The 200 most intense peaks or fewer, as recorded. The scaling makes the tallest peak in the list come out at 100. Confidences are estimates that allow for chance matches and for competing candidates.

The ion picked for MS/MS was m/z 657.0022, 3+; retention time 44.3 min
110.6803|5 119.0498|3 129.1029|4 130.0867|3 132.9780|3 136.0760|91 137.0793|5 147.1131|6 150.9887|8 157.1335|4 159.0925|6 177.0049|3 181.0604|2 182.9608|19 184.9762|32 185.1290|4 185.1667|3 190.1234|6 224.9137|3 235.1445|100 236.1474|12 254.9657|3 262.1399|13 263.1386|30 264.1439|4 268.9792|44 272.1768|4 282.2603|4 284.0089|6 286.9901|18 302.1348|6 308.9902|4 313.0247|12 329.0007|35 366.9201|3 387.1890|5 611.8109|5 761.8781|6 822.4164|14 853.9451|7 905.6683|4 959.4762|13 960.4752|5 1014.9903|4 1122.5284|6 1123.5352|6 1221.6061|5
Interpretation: YVLASDVVYHHYFLDK - 0.99
Elemental formula: C95H133N21O25; Calculated monoisotopic mass: 1967.9781 Da; Precursor error: +3.4 ppm; Matched intensity: 58%; Cleavages seen: 8 of 15; From protein: Protein-lysine methyltransferase METTL21C (METTL21C, Q5VZV1); Neutral mass: 1967.985 Da; Residues whose order the peaks leave open: Y1-V2, L3-A4, S5-V7, H11-L14
Peak assignments: y1 at 147.11, y2 at 262.14, y6 at 822.42, y7 at 959.48, y8 at 1122.53, y9 at 1221.61, y12 2+ at 761.88, b2 at 263.14, y1-H2O at 129.10, y1-NH3 at 130.09, a2 at 235.14, internal-LA-CO at 157.13, internal-LA at 185.13, internal-SDV at 302.13, internal-LASD at 387.19, imm(Y) at 136.08, imm(Y) iso1 at 137.08, a2 iso1 at 236.15, b2 iso1 at 264.14, y7 iso1 at 960.48, y8 iso1 at 1123.54

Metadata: Organism of origin: Homo sapiens. Fragmentation was done with HCD.